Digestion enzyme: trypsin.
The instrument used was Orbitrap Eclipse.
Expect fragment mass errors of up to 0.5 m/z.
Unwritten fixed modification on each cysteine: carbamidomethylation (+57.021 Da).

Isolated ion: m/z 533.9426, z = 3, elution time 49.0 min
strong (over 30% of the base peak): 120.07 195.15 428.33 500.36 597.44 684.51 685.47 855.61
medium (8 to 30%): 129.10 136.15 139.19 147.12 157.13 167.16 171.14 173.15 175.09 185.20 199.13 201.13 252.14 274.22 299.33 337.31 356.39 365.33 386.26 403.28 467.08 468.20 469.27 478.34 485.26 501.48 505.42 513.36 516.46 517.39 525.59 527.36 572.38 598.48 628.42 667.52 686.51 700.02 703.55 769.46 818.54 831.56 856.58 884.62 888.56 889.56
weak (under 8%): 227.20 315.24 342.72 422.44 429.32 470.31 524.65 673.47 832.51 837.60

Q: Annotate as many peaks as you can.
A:
597.44 y5
120.07 Imm-F
684.51 y6
500.36 y4
598.48 y5 isotope
888.56 y8
299.33 y5++
171.14 a2
199.13 b2
274.22 y2
501.48 y4 isotope
889.56 y8 isotope
175.09 y1
386.26 y3-NH3
831.56 y7
513.36 b5
769.46 b8
403.28 y3
342.72 y6++
832.51 y7 isotope

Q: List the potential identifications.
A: VVAENAQGFSPPEVR [99%]

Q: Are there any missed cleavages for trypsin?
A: The peptide contains none.

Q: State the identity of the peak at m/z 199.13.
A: The ion b2 gives the peak at m/z 199.13; it corresponds to the first 2 residues (VV), charge 1+.